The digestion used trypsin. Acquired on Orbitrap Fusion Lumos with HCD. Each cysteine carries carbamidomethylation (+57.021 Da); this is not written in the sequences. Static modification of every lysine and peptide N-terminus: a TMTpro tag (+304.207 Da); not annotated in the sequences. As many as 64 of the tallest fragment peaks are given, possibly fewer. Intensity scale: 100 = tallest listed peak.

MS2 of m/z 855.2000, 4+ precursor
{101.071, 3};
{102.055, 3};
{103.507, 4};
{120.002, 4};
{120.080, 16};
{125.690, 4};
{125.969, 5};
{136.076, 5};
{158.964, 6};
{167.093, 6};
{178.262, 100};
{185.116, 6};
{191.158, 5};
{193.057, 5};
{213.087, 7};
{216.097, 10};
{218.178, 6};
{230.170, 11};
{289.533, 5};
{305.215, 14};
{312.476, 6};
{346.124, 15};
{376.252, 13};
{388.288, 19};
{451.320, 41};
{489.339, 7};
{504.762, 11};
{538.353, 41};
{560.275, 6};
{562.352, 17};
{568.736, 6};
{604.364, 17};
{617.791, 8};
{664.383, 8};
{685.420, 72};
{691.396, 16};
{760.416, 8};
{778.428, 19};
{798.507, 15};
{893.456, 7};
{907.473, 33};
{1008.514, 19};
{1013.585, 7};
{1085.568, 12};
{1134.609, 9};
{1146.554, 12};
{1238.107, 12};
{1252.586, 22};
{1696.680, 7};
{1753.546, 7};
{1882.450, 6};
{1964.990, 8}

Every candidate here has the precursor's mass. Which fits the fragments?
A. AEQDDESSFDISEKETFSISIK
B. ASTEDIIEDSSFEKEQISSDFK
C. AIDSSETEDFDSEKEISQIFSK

Option C. Matched b and y ions per candidate: 2 for A, 2 for B and 14 for C.

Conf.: 99%
Marked peaks:
- 101.071: imm. Q
- 102.055: imm. E
- 120.080: imm. F
- 216.097: SQ internal
- 305.215: whole tag
- 346.124: TED internal
- 376.252: b1
- 451.320: y1
- 489.339: b2
- 538.353: y2
- 562.352: EK internal
- 604.364: b3
- 685.420: y3
- 691.396: b4
- 760.416: b5-H2O
- 778.428: b5
- 798.507: y4
- 907.473: b6
- 1008.514: b7
- 1013.585: y6
- 1146.554: b15 2+
- 1238.107: b17-NH3 2+
- 1252.586: b9